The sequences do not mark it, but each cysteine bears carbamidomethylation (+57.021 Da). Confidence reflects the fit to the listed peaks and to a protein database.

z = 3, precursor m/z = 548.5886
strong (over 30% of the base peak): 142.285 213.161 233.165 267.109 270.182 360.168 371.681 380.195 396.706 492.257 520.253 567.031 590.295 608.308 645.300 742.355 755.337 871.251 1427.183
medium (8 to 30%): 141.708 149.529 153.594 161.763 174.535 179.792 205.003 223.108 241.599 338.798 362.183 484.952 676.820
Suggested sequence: EHLIDM[Oxidation]FPDGIHGF
P(correct): 0.99
Mods: oxidation on M6
Formula: C75H106N18O22S
Calculated mass: 1642.7450 Da
Error: -0.6 ppm
Protein: Histone-lysine N-methyltransferase mes-2 (mes-2, O17514)
Location: 208-221
Species: Caenorhabditis elegans
Measured neutral mass: 1642.744 Da
Labelled peaks: {"y2": 223.108, "b2": 267.109, "y3": 360.168, "b3-H2O": 362.183, "y7++": 371.681, "b3": 380.195, "internal-PDGIH": 520.253, "b5-H2O": 590.295, "b5": 608.308, "y6": 645.300, "y7": 742.355, "b6": 755.337}

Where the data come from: The sample comes from Caenorhabditis elegans. Recorded for this sample: strain: syp-4::ha(ie29); gfp::cosa-1(meIs8); genotype: HA-tagged SYP-4, GFP-tagged COSA-1; material: meiotic nuclei from germline; time: young adult (48 hours after L1); medium: peptone-enriched nematode growth medium with E. coli OP50; treatment: bait: anti-HA antibody (SYP-4::HA); extract: anti-HA immunoprecipitation, in-gel digestion. The proteins had been digested by chymotrypsin.